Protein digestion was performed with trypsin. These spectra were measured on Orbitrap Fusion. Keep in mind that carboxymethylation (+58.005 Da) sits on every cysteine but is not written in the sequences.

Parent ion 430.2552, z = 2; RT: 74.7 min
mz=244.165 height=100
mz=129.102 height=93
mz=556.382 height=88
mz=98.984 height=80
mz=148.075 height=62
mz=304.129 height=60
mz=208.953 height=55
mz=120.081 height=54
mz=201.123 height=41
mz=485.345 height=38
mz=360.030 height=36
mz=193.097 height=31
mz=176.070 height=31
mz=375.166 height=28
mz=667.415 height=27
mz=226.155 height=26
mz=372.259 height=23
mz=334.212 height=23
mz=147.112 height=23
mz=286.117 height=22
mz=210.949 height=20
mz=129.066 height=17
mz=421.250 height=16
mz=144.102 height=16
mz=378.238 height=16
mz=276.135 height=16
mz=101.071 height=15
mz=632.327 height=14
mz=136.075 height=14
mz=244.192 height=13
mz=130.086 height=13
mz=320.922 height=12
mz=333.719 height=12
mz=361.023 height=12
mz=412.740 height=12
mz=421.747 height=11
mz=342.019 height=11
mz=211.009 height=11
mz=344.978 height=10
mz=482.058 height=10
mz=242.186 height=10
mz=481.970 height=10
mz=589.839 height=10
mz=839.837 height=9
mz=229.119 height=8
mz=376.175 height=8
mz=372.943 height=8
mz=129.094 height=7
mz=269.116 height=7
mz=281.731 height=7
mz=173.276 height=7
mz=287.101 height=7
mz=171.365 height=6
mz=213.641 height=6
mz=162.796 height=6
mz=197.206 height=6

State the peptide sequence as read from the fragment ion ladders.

Given a precursor m/z of 430.2552 and a charge of 2+, the neutral mass equals 858.496 Da.

y series (read from the C-terminus; start 19.018, water plus a proton):
y1 147.112: +128.094 = K
y2 244.165: +97.053 = P
y3 372.259: +128.094 = K
y4 485.345: +113.086 = L/I
y5 556.382: +71.037 = A
Gap from the last y ion to MH+: 303.12 = perhaps M(+15.99) + R (order unknown)

Start at 1.007 (a proton) and follow the b series from the N-terminus:
b1 176.070: +175.063 = F with the terminal +27.99
b2 304.129: +128.059 = Q
b3 375.166: +71.037 = A

Answer: the peptide is (fo)-FQALKPK, with calculated mass 858.496 Da. Caveat: nothing in these steps tells L from I.

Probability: 0.85
Peak identities: immonium Q = 101.071; immonium F = 120.081; y1-H2O = 129.102; y1-NH3 = 130.086; y1 = 147.112; a1 = 148.075; b1 = 176.070; y2-H2O = 226.155; int LK = 242.186; y2 = 244.165; a2 = 276.135; b2-H2O = 286.117; b2-NH3 = 287.101; b2 = 304.129; y6-NH3++ = 334.212; y3 = 372.259; b3 = 375.166; precursor-H2O++ = 421.250; precursor-NH3++ = 421.747; y4 = 485.345; y5 = 556.382; y6-NH3 = 667.415